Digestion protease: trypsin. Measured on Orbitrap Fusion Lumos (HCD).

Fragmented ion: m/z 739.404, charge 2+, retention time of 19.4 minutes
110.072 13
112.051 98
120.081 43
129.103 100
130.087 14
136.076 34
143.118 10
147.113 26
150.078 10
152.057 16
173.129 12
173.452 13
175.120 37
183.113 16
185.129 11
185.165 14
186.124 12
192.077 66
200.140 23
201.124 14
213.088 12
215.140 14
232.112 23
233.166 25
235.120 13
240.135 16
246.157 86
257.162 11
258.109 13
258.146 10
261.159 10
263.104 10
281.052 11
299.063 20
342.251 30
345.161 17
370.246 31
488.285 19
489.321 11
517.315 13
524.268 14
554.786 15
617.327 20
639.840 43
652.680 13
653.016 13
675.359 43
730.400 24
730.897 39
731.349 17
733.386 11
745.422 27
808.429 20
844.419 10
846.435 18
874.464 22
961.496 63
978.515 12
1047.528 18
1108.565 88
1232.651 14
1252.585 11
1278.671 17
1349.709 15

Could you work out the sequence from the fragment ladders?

The precursor is at m/z 739.404, its charge is 2+, and its neutral mass is 1476.793 Da.

Take water plus a proton (19.018) as the start and read the y series from the C-terminus:
y1 175.120: +156.102 = R
y2 246.157: +71.037 = A
y4 488.285: +242.128 = a gap consistent with E + L/I, or K + N
y5 617.327: +129.042 = E
y6 745.422: +128.095 = K
y7 874.464: +129.042 = E
y8 961.496: +87.032 = S
y9 1108.565: +147.069 = F
y11 1278.671: +170.106 = a gap consistent with A + V, or G + L/I
y12 1349.709: +71.038 = A
From the last y ion to the intact peptide (MH+): 128.09 = K

b fragments, read from the N-terminus, starting with one proton (1.007):
b2 200.140: +199.133 = a gap consistent with A + K
b3 257.162: +57.022 = G
b4 370.246: +113.084 = L/I
b5 517.315: +147.069 = F
b7 733.386: +216.071 = a gap consistent with D + T, or E + S
b ion 1232.651: +499.265 = an unresolved gap
The last b ion falls 227.14 short of MH+ minus water, which corresponds to a gap consistent with A + R, or L/I + N, or Q + V

What the steps support is KAGLFSEKE<242.128>AR; they leave the rest open. L stands for leucine or isoleucine, which have the same mass.

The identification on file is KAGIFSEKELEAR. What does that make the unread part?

LE accounts for the 242.128 gap (calc. 242.127).
Total: 1476.794 Da calculated, 1476.793 Da from the precursor.

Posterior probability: 99%
Matched peaks:
175.120 y(1) +R
246.157 y(2) +A
488.285 y(4) +LE
617.327 y(5) +E
745.422 y(6) +K
874.464 y(7) +E
961.496 y(8) +S
1108.565 y(9) +F
554.786 y(9) 2+
1278.671 y(11) +GI
639.840 y(11) 2+
1349.709 y(12) +A
675.359 y(12) 2+
200.140 b(2) +KA
257.162 b(3) +G
370.246 b(4) +I
517.315 b(5) +F
733.386 b(7) +SE
1232.651 b(11)
183.113 b(2)-NH3
240.135 b(3)-NH3
342.251 a(4)
489.321 a(5)
730.400 prec-H2O 2+
730.897 prec-NH3 2+
233.166 internal IF-CO
258.146 internal EK
261.159 internal IF
120.081 imm. F